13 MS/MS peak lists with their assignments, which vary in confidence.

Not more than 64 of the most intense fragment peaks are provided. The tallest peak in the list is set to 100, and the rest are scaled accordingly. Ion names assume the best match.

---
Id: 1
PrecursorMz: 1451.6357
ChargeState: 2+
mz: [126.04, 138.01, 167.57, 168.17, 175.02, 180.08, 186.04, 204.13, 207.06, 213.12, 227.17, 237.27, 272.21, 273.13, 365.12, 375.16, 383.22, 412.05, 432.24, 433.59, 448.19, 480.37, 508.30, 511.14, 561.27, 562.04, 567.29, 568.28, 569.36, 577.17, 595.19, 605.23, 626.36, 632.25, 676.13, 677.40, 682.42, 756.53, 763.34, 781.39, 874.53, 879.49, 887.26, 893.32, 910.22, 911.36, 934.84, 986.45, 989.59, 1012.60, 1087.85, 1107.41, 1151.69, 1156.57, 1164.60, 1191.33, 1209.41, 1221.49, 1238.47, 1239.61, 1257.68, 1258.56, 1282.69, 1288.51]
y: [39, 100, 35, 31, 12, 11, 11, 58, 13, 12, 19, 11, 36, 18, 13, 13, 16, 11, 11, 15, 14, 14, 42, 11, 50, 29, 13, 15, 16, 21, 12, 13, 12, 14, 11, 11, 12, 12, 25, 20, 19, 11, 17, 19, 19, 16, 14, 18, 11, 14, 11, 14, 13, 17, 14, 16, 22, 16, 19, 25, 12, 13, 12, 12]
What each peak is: 175.02 -> y1+ | 375.16 -> y3+ | 432.24 -> y4+ | 561.27 -> y5+ | 1238.47 -> y12+ | 677.40 -> y13++ | 272.21 -> b3+ | 508.30 -> b5+ | 595.19 -> b6+ | 682.42 -> b7+ | 781.39 -> b8+ | 1221.49 -> y12-NH3+ | 1012.60 -> y19-H3PO4++ | 763.34 -> b8-H2O+ | 1156.57 -> b11-H2O+ | 567.29 -> a6+ | 1257.68 -> b12-H3PO4+ or y23-H2O++
ID: SALVHSSVETYT[+79.9663]PPDTSSASEDEGSLR - 0.70; alternatively SALVHSSVET[+79.9663]YTPPDTSSASEDEGSLR - 0.20
Taxon: Mus musculus

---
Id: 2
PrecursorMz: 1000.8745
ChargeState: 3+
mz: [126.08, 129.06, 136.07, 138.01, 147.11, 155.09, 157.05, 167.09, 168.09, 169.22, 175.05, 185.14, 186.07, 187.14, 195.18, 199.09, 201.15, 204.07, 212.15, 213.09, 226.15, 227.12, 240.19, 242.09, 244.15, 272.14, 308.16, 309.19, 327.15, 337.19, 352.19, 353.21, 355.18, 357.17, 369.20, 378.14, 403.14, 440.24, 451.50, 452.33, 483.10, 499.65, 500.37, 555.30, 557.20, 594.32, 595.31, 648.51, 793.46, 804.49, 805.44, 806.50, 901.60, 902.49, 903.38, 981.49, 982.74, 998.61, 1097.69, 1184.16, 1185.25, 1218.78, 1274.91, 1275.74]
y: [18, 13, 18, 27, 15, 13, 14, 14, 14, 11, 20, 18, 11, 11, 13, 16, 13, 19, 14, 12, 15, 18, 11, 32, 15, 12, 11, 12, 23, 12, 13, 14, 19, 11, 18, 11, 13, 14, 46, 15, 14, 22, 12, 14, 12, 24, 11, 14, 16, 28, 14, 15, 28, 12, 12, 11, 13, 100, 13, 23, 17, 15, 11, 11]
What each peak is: no ion series assigned
ID: unknown

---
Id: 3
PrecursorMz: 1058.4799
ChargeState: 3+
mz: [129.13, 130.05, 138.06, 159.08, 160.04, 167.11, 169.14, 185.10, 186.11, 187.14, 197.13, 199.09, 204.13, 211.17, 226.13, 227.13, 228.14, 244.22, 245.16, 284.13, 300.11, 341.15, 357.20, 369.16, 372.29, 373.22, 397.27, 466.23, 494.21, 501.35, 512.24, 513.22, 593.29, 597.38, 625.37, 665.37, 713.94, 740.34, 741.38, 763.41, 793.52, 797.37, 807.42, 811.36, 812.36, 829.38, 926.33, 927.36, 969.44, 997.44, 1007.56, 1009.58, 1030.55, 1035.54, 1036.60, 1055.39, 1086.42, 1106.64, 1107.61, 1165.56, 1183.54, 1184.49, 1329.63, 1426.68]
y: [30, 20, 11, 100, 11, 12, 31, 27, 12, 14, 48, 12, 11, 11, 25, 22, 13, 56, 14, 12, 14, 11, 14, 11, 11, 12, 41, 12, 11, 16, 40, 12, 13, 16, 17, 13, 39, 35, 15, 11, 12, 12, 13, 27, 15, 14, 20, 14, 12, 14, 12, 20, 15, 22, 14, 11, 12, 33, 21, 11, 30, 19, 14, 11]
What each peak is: no ion series assigned
ID: unidentified

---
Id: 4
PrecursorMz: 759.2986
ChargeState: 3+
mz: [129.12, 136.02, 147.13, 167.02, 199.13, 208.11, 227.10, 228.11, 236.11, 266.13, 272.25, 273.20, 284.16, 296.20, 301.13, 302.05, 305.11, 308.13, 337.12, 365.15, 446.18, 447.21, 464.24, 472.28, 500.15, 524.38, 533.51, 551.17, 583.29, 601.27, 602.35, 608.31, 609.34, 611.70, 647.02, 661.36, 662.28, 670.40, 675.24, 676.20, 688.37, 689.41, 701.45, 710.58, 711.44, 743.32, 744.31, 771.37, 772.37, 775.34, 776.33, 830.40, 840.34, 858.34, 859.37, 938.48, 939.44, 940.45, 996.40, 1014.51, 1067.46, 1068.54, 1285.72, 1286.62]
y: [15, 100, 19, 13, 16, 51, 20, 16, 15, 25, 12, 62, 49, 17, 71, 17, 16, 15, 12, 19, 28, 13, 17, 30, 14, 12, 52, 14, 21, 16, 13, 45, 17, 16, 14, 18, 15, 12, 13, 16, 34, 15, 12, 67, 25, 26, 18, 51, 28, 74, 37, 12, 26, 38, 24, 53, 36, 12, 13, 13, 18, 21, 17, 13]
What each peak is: 147.13 -> y1+ | 284.16 -> y2+ | 472.28 -> y4+ | 601.27 -> y5+ | 688.37 -> y6+ | 775.34 -> y7+ | 938.48 -> y8+ | 1067.46 -> y9+ | 301.13 -> b2+ | 464.24 -> b3+ | 551.17 -> b4+ | 608.31 -> b5+ | 305.11 -> b5++ | 771.37 -> b6+ | 858.34 -> b7+ | 129.12 -> y1-H2O+ | 266.13 -> y2-H2O+ | 446.18 -> b3-H2O+ | 840.34 -> b7-H2O+ | 1014.51 -> b9-H3PO4+ | 273.20 -> a2+ | 743.32 -> a6+ | 830.40 -> a7+ | 136.02 -> imm(Y) | 609.34 -> b5+ 13C | 689.41 -> y6+ 13C | 772.37 -> b6+ 13C | 776.33 -> y7+ 13C | 859.37 -> b7+ 13C | 939.44 -> y8+ 13C
ID: HYYSGYSSS[+79.9663]PEYSSESTHK - 0.75; alternatively HYYSGYSS[+79.9663]SPEYSSESTHK - 0.20
Taxon: Mus musculus

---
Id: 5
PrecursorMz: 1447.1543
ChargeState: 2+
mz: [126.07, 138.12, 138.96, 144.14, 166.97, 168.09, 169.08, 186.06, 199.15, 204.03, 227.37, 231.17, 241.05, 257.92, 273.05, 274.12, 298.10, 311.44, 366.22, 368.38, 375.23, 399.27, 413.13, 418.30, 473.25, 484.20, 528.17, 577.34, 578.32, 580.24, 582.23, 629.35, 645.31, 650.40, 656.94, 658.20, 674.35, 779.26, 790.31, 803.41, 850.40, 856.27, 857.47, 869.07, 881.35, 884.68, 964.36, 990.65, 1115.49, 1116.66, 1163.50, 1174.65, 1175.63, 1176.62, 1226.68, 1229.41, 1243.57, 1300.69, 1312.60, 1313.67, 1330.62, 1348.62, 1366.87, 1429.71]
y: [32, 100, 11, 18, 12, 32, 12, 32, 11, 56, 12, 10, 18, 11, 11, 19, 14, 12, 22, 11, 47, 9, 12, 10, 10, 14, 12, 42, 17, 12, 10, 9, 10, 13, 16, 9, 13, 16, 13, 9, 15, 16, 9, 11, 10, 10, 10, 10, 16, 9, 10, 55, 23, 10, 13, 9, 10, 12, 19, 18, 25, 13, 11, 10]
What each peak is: no ion series assigned
ID: no reliable match

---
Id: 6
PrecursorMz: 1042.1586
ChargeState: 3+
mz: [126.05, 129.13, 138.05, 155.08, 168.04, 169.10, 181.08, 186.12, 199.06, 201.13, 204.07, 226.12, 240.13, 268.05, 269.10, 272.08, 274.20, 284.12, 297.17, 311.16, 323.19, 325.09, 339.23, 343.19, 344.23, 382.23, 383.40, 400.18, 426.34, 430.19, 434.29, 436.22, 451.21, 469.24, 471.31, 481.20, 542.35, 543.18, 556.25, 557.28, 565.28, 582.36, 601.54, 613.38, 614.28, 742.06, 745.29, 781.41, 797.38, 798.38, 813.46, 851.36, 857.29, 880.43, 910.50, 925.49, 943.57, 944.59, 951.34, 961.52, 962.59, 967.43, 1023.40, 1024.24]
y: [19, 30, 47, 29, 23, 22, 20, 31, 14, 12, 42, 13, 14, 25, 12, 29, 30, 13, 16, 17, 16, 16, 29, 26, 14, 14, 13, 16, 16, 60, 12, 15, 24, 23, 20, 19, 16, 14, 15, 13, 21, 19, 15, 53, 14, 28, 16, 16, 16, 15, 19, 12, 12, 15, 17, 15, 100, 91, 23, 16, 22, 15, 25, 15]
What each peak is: no ion series assigned
ID: no confident match

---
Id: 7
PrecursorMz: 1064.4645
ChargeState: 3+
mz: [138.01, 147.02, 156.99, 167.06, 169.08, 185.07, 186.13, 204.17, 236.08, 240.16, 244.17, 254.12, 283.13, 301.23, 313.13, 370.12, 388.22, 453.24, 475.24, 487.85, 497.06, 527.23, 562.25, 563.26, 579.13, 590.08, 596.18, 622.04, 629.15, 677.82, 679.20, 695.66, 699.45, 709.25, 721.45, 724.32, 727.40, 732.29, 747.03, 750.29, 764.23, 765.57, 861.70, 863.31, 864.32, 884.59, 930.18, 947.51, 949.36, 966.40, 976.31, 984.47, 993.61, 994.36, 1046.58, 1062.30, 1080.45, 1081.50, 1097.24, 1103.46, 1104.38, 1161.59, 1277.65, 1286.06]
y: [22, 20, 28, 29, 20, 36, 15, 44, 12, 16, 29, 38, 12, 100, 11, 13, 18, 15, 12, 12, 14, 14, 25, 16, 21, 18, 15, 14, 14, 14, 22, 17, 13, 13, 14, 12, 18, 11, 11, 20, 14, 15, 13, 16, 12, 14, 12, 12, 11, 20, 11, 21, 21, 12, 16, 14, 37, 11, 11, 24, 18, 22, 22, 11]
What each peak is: no ion series assigned
ID: unknown

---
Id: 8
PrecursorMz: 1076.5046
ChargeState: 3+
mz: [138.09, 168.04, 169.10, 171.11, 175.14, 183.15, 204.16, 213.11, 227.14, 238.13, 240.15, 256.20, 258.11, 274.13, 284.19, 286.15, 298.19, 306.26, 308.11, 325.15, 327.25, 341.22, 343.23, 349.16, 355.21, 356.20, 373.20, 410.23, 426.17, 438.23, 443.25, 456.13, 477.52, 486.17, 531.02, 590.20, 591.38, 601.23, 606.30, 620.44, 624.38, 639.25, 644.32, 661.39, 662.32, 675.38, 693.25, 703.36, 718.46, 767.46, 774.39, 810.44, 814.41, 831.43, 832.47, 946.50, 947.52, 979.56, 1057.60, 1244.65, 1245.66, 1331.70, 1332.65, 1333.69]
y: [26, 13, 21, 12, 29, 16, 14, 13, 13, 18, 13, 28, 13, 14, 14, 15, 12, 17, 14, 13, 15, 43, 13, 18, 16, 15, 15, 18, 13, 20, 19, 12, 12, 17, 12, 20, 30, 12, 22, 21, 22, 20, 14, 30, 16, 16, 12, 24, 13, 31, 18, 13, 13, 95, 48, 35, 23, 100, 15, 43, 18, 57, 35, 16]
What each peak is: no ion series assigned
ID: not identified

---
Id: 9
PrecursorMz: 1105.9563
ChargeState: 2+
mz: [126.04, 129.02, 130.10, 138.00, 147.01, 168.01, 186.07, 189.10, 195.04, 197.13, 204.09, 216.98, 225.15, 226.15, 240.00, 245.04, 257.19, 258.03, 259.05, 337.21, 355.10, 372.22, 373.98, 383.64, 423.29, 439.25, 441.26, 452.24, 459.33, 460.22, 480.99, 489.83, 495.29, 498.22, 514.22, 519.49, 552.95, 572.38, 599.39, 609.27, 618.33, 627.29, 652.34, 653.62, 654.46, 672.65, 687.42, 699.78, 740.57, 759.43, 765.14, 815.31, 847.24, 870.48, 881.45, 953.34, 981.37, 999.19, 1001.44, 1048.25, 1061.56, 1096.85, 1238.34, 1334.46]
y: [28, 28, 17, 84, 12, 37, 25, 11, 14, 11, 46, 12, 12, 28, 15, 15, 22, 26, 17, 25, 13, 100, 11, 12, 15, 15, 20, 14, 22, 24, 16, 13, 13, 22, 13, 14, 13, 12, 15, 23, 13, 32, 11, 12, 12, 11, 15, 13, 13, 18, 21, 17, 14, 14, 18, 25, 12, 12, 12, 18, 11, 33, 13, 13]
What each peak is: 147.01 -> y1+ | 372.22 -> y3+ | 459.33 -> y4+ | 572.38 -> y5+ | 687.42 -> y6+ | 815.31 -> y7+ | 1001.44 -> y9+ | 216.98 -> b2+ | 498.22 -> b5+ | 627.29 -> b6+ | 881.45 -> b8+ | 257.19 -> y2-H2O+ | 423.29 -> b4-H2O+ | 609.27 -> b6-H2O+ | 870.48 -> b9-H3PO4+ | 189.10 -> a2+ | 441.26 -> b4+ or y4-H2O+ | 1096.85 -> p-H2O++
ID: SESHGES[+79.9663]SSELGEQDLSPQK - 0.40; alternatively SESHGESS[+79.9663]SELGEQDLSPQK - 0.35; alternatively SESHGESSS[+79.9663]ELGEQDLSPQK - 0.25
Taxon: Mus musculus

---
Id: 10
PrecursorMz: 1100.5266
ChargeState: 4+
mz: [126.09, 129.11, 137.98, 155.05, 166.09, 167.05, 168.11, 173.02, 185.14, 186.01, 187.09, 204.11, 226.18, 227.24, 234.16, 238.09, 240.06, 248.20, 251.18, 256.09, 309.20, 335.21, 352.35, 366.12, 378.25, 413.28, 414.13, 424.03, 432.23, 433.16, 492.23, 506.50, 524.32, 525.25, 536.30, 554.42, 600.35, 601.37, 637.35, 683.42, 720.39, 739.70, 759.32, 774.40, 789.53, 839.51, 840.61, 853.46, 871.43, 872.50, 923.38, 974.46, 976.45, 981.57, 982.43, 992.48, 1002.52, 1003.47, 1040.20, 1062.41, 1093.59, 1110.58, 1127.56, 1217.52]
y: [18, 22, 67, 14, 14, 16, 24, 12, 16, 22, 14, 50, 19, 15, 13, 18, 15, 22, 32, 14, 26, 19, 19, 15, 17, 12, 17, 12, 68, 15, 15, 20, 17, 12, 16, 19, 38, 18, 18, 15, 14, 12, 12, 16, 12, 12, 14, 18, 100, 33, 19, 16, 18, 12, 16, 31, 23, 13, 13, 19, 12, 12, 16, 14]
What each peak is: no ion series assigned
ID: no peptide assigned

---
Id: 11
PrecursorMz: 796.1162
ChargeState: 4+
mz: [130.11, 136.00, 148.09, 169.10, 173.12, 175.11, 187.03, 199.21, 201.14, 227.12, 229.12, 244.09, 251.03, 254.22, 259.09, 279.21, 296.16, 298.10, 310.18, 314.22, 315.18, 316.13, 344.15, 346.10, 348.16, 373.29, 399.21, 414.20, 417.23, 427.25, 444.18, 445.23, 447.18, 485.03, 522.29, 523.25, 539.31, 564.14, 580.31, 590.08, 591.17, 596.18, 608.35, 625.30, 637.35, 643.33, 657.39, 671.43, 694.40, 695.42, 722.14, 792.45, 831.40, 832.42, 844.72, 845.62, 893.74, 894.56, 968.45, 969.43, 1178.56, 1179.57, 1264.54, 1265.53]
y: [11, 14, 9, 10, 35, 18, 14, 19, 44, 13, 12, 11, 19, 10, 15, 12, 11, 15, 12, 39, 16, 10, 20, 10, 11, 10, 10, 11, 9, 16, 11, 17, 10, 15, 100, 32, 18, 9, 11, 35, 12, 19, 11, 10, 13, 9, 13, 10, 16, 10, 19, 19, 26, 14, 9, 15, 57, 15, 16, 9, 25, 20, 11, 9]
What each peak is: 175.11 -> y1+ | 522.29 -> y4+ | 637.35 -> y5+ | 694.40 -> y6+ | 831.40 -> y7+ | 968.45 -> y8+ | 1178.56 -> y10+ | 671.43 -> y11++ | 893.74 -> y15++ | 201.14 -> b2+ | 314.22 -> b3+ | 427.25 -> b4+ | 643.33 -> b6+ | 296.16 -> b3-H2O+ | 173.12 -> a2+ | 590.08 -> y10++ or y15-H2O+++ | 136.00 -> imm(Y) | 523.25 -> y4+ 13C | 832.42 -> y7+ 13C | 969.43 -> y8+ 13C | 1179.57 -> y10+ 13C
ID: SLLLTDIS[+79.9663]MENVPMDTYPIHHGDPSYR - 0.90; alternatively SLLLT[+79.9663]DISMENVPMDTYPIHHGDPSYR - 0.05
Chemical formula: C136H210N35O47PS2; Calculated monoisotopic mass: 3180.4297 Da; Taxon: Mus musculus; Order not shown by the fragments: S1-L2, T5-D6, I7-V12, P13-T16, P18-I19, P24-Y26

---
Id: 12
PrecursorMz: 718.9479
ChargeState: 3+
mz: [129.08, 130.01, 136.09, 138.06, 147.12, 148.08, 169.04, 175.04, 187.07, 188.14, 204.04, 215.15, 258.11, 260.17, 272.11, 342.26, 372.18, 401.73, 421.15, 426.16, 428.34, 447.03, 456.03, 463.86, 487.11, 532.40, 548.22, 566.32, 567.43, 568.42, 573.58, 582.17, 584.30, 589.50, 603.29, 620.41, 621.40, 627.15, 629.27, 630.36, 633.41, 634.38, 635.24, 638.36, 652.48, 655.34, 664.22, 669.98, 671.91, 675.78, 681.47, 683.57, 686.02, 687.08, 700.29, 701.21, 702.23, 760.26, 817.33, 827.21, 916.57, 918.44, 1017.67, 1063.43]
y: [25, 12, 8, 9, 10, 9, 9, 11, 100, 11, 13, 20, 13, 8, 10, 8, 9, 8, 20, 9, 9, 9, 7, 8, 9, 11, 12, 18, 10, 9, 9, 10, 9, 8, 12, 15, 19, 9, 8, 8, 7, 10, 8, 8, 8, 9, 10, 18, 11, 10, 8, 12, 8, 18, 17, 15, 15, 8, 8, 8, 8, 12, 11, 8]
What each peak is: no ion series assigned
ID: no peptide assigned

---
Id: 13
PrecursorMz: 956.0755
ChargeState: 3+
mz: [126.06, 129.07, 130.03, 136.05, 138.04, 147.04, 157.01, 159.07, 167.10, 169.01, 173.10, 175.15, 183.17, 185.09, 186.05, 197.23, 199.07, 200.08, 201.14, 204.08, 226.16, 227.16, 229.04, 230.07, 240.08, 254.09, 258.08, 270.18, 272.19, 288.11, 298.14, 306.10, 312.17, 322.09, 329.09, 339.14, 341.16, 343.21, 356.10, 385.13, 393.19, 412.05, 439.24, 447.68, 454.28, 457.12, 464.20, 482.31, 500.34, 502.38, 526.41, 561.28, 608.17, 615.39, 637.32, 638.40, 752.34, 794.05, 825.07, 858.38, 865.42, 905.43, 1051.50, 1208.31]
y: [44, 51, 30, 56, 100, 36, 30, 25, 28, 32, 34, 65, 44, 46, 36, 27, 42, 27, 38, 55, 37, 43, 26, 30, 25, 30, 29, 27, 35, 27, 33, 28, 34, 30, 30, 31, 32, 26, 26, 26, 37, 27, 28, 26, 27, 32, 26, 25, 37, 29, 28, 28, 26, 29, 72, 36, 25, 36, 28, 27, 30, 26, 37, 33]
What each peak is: no ion series assigned
ID: no reliable match

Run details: The biological source of the sample is Mus musculus. Tandem mass spectra were obtained on Orbitrap Fusion Lumos. MS2 resolution: low (0.5 m/z tolerance).